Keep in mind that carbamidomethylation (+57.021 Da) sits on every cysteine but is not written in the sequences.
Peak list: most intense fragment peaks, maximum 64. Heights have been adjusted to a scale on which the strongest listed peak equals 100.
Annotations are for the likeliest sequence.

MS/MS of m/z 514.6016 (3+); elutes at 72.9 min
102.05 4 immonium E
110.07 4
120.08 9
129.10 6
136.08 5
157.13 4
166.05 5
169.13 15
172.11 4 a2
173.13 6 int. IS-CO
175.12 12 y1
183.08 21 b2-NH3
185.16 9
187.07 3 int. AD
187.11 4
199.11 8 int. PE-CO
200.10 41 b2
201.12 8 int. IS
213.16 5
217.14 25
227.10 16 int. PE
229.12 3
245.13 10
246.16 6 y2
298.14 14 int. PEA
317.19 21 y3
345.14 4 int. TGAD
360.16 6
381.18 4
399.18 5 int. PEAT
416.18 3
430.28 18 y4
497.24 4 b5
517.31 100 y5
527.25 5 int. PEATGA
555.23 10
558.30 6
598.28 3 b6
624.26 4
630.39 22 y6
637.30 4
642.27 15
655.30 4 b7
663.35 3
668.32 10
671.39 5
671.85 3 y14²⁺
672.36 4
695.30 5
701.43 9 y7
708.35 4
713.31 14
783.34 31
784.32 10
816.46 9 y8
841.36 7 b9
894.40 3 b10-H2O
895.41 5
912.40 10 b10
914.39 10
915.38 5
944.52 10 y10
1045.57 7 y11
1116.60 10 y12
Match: AQPEATGADAISLAAR
Estimated confidence: near certain, 99%
Other candidates: nothing close
Elemental formula: C64H108N20O24
Cleavages seen: 13 of 15
Precursor neutral mass: 1540.783 Da
Probable second peptide in the scan: LMDIGCYR/2 at m/z 514.24, with b2 = 245.13, b3 = 360.16, y4 = 555.23, y5 = 668.32, y6 = 783.34, y7 = 914.39

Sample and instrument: Digestion was done with trypsin. Mass spectrometer Orbitrap Exploris 480, fragmentation HCD.